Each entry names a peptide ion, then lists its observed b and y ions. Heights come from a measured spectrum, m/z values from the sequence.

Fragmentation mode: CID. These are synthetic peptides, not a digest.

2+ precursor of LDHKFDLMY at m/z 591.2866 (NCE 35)
500.750/100.0% "b8(2+)"
477.231/47.0% "y7(2+)"
869.452/18.0% "b7"
1000.492/14.0% "b8"
313.122/9.0% "y2"
756.367/9.0% "b6"
435.229/7.0% "b7(2+)"
534.745/7.0% "y8(2+)"
816.396/7.0% "y6"
182.081/5.0% "y1"
366.177/5.0% "b3"
426.206/4.0% "y3"
641.341/4.0% "b5"
953.455/4.0% "y7"
229.118/3.0% "b2"
494.272/3.0% "b4"
378.687/1.0% "b6(2+)"

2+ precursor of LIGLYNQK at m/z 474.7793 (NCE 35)
722.383/100.0% "y6"
227.175/23.0% "b2"
552.278/18.0% "y4"
397.281/7.0% "b4"
284.197/4.0% "b3"
389.214/4.0% "y3"
665.362/3.0% "y5"
418.237/2.0% "y7(2+)"
560.344/2.0% "b5"
835.467/2.0% "y7"

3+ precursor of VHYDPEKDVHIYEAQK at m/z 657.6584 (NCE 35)
867.920/100.0% "y14(2+)"
728.875/66.0% "y12(2+)"
494.267/25.0% "y8(2+)"
869.415/23.0% "b7"
237.135/22.0% "b2"
751.398/21.0% "y6"
984.442/19.0% "b8"
638.314/18.0% "y5"
786.389/15.0% "y13(2+)"
515.225/14.0% "b4"
912.931/11.0% "b15(2+)"
813.383/10.0% "b13(2+)"
444.732/9.0% "y7(2+)"
400.198/8.0% "b3"
888.457/8.0% "y7"
346.208/6.0% "y3"
435.211/5.0% "b7(2+)"
610.788/5.0% "b10(2+)"
542.259/4.0% "b9(2+)"
615.828/4.0% "y10(2+)"
667.330/4.0% "b11(2+)"
741.320/4.0% "b6"
848.902/4.0% "b14(2+)"
1102.553/4.0% "y9"
238.129/3.0% "y4(2+)"
475.251/3.0% "y4"
551.780/3.0% "y9(2+)"
612.278/3.0% "b5"
987.526/3.0% "y8"
1083.510/3.0% "b9"
258.116/2.0% "b4(2+)"
492.725/2.0% "b8(2+)"
748.862/2.0% "b12(2+)"
936.450/2.0% "y15(2+)"
275.171/1.0% "y2"

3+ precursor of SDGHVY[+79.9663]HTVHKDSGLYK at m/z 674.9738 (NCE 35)
642.838/100.0% "y11(2+)"
567.314/45.8% "y5"
813.887/37.4% "y13(2+)"
938.904/37.4% "b16(2+)"
764.353/31.3% "y12(2+)"
474.251/28.9% "y8(2+)"
728.804/15.7% "b12(2+)"
810.436/15.7% "y7"
489.179/14.5% "b8(2+)"
857.373/13.2% "b15(2+)"
947.495/13.2% "y8"
574.309/12.0% "y10(2+)"
496.215/10.8% "b5"
682.341/9.6% "y6"
480.282/8.4% "y4"
523.785/8.4% "y9(2+)"
1076.420/8.4% "b9"
397.147/6.0% "b4"
310.176/4.8% "y2"
538.714/4.8% "b9(2+)"
739.245/4.8% "b6"
876.304/4.8% "b7"
882.417/4.8% "y14(2+)"
438.655/3.6% "b7(2+)"
800.831/3.6% "b14(2+)"
370.126/2.4% "b6(2+)"
405.721/2.4% "y7(2+)"
772.320/2.4% "b13(2+)"
910.928/2.4% "y15(2+)"
968.441/2.4% "y16(2+)"
977.351/2.4% "b8"
1046.563/2.4% "y9"
423.260/1.2% "y3"
1147.611/1.2% "y10"

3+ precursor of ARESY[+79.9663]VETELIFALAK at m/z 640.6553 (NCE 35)
629.771/100.0% "b10(2+)"
549.340/74.0% "y5"
846.910/65.0% "y14(2+)"
662.424/57.0% "y6"
617.358/42.0% "y11(2+)"
775.508/42.0% "y7"
795.366/42.0% "b13(2+)"
573.229/41.0% "b9(2+)"
887.427/41.0% "b15(2+)"
686.313/38.0% "b11(2+)"
851.908/38.0% "b14(2+)"
759.847/24.0% "b12(2+)"
402.271/23.0% "y4"
786.318/23.0% "b6"
508.708/20.0% "b8(2+)"
357.188/19.0% "b3"
904.550/19.0% "y8"
567.824/18.0% "y10(2+)"
331.234/17.0% "y3"
687.250/17.0% "b5"
782.389/17.0% "y13(2+)"
738.873/16.0% "y12(2+)"
503.303/12.0% "y9(2+)"
1005.598/12.0% "y9"
218.150/10.0% "y2"
915.361/10.0% "b7"
458.184/8.0% "b7(2+)"
1145.451/7.0% "b9"
388.257/6.0% "y7(2+)"
452.779/6.0% "y8(2+)"
1016.408/6.0% "b8"
331.715/5.0% "y6(2+)"
393.663/5.0% "b6(2+)"
444.220/5.0% "b4"
1134.641/5.0% "y10"
228.146/4.0% "b2"
344.129/3.0% "b5(2+)"
1258.535/3.0% "b10"
275.173/2.0% "y5(2+)"
222.614/1.0% "b4(2+)"

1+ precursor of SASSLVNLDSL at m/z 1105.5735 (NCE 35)
772.420/100.0% "b8"
887.447/81.0% "b9"
974.479/69.0% "b10"
561.288/28.0% "y5"
545.293/27.0% "b6"
660.356/25.0% "y6"
659.336/18.0% "b7"
947.504/18.0% "y9"
860.472/11.0% "y8"
446.225/10.0% "b5"
773.440/10.0% "y7"
334.161/2.0% "y3"
447.245/2.0% "y4"

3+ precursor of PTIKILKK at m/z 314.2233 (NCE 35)
422.305/100.0% "y7(2+)"
371.781/42.8% "y6(2+)"
251.192/31.0% "y4(2+)"
388.292/31.0% "y3"
277.189/28.6% "b5(2+)"
199.108/21.4% "b2"
397.779/21.4% "b7(2+)"
440.287/21.4% "b4"
147.113/14.3% "y1"
501.376/11.9% "y4"
275.208/9.5% "y2"
220.647/7.1% "b4(2+)"
629.471/4.8% "y5"

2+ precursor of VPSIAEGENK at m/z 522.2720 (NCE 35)
472.738/100.0% "y9(2+)"
847.416/36.0% "y8"
647.299/35.0% "y6"
576.262/11.0% "y5"
783.388/10.0% "b8"
944.468/10.0% "y9"
261.156/9.0% "y2"
447.220/9.0% "y4"
760.384/9.0% "y7"
197.128/6.0% "b2"
397.245/5.0% "b4"
468.282/4.0% "b5"
597.324/4.0% "b6"
284.160/3.0% "b3"
424.211/2.0% "y8(2+)"
897.431/2.0% "b9"

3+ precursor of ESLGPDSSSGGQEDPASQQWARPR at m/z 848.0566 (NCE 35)
1078.491/100.0% "y20(2+)"
1107.002/78.2% "y21(2+)"
928.935/75.6% "y17(2+)"
885.419/66.7% "y16(2+)"
972.451/62.8% "y18(2+)"
599.267/46.2% "b6"
598.818/43.6% "y10(2+)"
813.448/16.7% "y6"
1029.965/11.5% "y19(2+)"
1163.544/10.3% "y22(2+)"
720.853/9.0% "y12(2+)"
656.331/7.7% "y11(2+)"
514.773/5.1% "y8(2+)"
784.882/5.1% "y13(2+)"
1196.628/5.1% "y10"
1346.534/3.8% "b14"
773.331/2.6% "b8"
387.187/1.3% "b4"
407.228/1.3% "y6(2+)"
471.257/1.3% "y7(2+)"
686.299/1.3% "b7"
841.903/1.3% "y15(2+)"
1099.576/1.3% "y9"

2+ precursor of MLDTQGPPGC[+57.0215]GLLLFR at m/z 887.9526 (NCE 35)
1186.640/100.0% "y11"
1129.619/97.0% "y10"
646.286/19.0% "b6"
718.461/18.0% "y6"
565.313/17.0% "y10(2+)"
1032.566/16.0% "y9"
435.271/15.0% "y3"
589.265/14.0% "b5"
548.355/13.0% "y4"
708.377/13.0% "y13(2+)"
878.492/11.0% "y7"
1340.634/11.0% "b13"
1314.699/10.0% "y12"
1453.718/10.0% "b14"
322.187/9.0% "y2"
765.890/9.0% "y14(2+)"
1057.444/7.0% "b10"
1227.550/7.0% "b12"
1600.786/7.0% "b15"
461.206/6.0% "b4"
935.513/6.0% "y8"
593.824/5.0% "y11(2+)"
360.159/4.0% "b3"
657.853/3.0% "y12(2+)"
661.440/3.0% "y5"
743.339/3.0% "b7"
822.432/3.0% "y15(2+)"
1415.746/3.0% "y13"
516.787/2.0% "y9(2+)"
1530.773/2.0% "y14"
840.392/1.0% "b8"
1114.466/1.0% "b11"

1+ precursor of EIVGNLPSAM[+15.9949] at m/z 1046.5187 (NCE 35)
421.175/100.0% "y4"
804.392/20.0% "y8"
881.473/19.0% "b9"
705.324/18.0% "y7"
626.351/13.0% "b6"
534.259/12.0% "y5"
810.436/3.0% "b8"
648.302/2.0% "y6"
723.404/2.0% "b7"
324.122/1.0% "y3"
513.267/1.0% "b5"

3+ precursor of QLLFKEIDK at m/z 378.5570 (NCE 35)
390.219/100.0% "y6(2+)"
316.684/62.5% "y5(2+)"
446.761/62.5% "y7(2+)"
494.279/12.5% "b8(2+)"
504.266/12.5% "y4"

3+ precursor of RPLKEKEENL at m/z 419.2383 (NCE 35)
562.807/100.0% "b9(2+)"
505.785/14.4% "b8(2+)"
254.161/9.3% "b2"
367.245/5.2% "b3"
132.102/4.1% "y1"
312.695/4.1% "b5(2+)"
441.264/4.1% "b7(2+)"
495.340/4.1% "b4"
501.777/4.1% "y8(2+)"
761.368/2.1% "y6"
632.325/1.0% "y5"